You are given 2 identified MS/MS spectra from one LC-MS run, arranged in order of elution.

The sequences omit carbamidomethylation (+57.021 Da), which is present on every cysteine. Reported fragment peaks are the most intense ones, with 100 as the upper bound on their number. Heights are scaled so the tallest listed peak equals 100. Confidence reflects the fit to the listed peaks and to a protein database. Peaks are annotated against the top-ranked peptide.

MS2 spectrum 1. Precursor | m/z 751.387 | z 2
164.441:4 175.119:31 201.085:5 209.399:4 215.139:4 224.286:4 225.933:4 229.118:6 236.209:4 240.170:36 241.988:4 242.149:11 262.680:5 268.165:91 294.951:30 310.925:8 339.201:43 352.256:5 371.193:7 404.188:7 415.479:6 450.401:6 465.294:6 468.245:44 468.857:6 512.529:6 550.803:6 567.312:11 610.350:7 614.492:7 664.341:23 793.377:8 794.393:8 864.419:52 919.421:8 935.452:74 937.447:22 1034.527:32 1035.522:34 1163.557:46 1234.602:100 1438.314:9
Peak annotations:
175.119	y1
404.188	y3
664.341	y5
793.377	y6
864.419	y7
935.452	y8
1034.527	y9
1163.557	y10
1234.602	y11
268.165	b2
339.201	b3
468.245	b4
567.312	b5
240.170	a2
201.085	internal AE
229.118	internal EV
242.149	internal VAA
371.193	internal AEVA
1035.522	y9 isotope
Possible peptides: {"(+42.01)-PKAEVAAEFLNDR": "99%"}
Share of listed intensity explained: 79%
Backbone bonds with an ion: 9 of 12
Organism: Homo sapiens

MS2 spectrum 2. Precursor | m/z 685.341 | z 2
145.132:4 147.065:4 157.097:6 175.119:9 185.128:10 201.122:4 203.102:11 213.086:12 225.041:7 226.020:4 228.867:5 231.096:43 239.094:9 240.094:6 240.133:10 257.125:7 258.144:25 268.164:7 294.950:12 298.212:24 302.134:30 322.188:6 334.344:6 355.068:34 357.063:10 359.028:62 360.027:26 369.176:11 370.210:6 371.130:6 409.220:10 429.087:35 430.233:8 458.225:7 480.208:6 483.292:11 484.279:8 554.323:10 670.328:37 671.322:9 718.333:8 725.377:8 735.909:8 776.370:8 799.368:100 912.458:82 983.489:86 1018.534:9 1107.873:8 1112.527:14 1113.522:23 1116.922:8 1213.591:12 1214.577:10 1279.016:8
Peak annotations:
175.119	y1
322.188	y2
409.220	y3
670.328	y5
799.368	y6
912.458	y7
983.489	y8
1112.527	y9
1213.591	y10
157.097	b2
258.144	b3
458.225	b5
240.133	b3-18
369.176	b4-18
185.128	internal AI
201.122	internal VT
203.102	internal TE-28
213.086	internal TE-18
231.096	internal TE
302.134	internal TEA
Possible peptides: {"GVTEAIQ(+0.98)NFSFR": "95%"}
Share of listed intensity explained: 55%
Backbone bonds with an ion: 9 of 11
Organism: Homo sapiens

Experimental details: Origin (species): Homo sapiens. Recorded for this sample: run type: fraction series; strain: Jurkat; material: cell lysate; extract: ubiquitinated peptides (COFRADIC enrichment); method: Q Exactive. The proteins were cleaved with trypsin. Peptide fragmentation: HCD.